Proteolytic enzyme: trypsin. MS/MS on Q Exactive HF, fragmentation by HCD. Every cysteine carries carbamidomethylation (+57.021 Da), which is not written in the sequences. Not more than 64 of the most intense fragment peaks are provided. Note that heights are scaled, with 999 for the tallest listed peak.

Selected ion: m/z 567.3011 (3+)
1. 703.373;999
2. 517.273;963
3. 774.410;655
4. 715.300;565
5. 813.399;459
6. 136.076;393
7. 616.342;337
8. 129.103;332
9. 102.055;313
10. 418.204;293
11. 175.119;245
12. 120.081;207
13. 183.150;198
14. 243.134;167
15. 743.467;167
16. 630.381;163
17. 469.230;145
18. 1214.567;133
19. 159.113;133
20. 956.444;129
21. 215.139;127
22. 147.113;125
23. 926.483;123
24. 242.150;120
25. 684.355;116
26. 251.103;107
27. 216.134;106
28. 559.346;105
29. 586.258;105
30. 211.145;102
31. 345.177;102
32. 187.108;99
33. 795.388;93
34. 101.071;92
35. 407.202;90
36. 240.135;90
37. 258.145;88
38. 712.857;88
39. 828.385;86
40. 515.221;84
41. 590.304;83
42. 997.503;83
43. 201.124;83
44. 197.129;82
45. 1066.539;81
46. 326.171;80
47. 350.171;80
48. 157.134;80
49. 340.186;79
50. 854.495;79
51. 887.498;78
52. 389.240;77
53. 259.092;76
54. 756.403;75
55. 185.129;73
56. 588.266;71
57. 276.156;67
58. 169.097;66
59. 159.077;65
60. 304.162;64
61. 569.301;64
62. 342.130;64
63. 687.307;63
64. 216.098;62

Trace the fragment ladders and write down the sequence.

A precursor at m/z 567.3011 with charge 3+ means a neutral mass of 1698.881 Da.

Reading the y ions from the C-terminus, with water plus a proton (19.018) as the start:
y1 175.119: +156.101 = R
y2 304.162: +129.043 = E
y3 418.204: +114.042 = N
y4 517.273: +99.069 = V
y5 616.342: +99.069 = V
y6 703.373: +87.031 = S
y7 774.410: +71.037 = A
y8 887.498: +113.088 = L/I
Last y ion to whole peptide (MH+): 812.39 = an unresolved gap

We read the b series from the N-terminus, starting from a proton (1.007):
b2 216.134: +215.127 = a gap, perhaps K + S
b3 345.177: +129.043 = E
b? 684.355: +339.178 = an unresolved gap
b? 813.399: +129.044 = E
b? 926.483: +113.084 = L/I

Sequence with mass gaps: [215.127 Da]E[339.178 Da]ELASVVNER. L stands for leucine or isoleucine, which have the same mass.

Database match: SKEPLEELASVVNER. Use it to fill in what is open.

- SK: calculated 215.127, observed 215.127
- PLE: calculated 339.179, observed 339.178
Its calculated mass is 1698.879 Da, and the precursor gives 1698.881.

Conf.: 0.99
Annotation: y6 at 703.37 | y4 at 517.27 | y7 at 774.41 | b7 at 813.40 | y5 at 616.34 | imm(E) at 102.06 | y3 at 418.20 | y1 at 175.12 | int(PL-CO) at 183.15 | int(LE) at 243.13 | int(EPLE) at 469.23 | int(SV-CO) at 159.11 | int(LE-CO) at 215.14 | b8 at 926.48 | b6 at 684.36 | b2 at 216.13 | int(PL) at 211.15 | b3 at 345.18 | int(SV) at 187.11 | b7-H2O at 795.39 | b7^2 at 407.20 | int(KE-H2O) at 240.14 | int(KE) at 258.15 | b10-H2O at 1066.54 | int(LA-CO) at 157.13 | int(EPL) at 340.19 | y8 at 887.50 | int(EE) at 259.09 | y7-H2O at 756.40 | int(LA) at 185.13 | int(SV-H2O) at 169.10 | int(AS) at 159.08 | y2 at 304.16
Probably mixed in: ERNDAEIQLAGLLEK, 3+, precursor 566.97. Ions: y1 at 147.11 | y2 at 276.16 | y3 at 389.24 | b4 at 515.22 | y5 at 559.35 | b5 at 586.26 | y6 at 630.38 | b6 at 715.30 | y7 at 743.47 | b7 at 828.39 | b8 at 956.44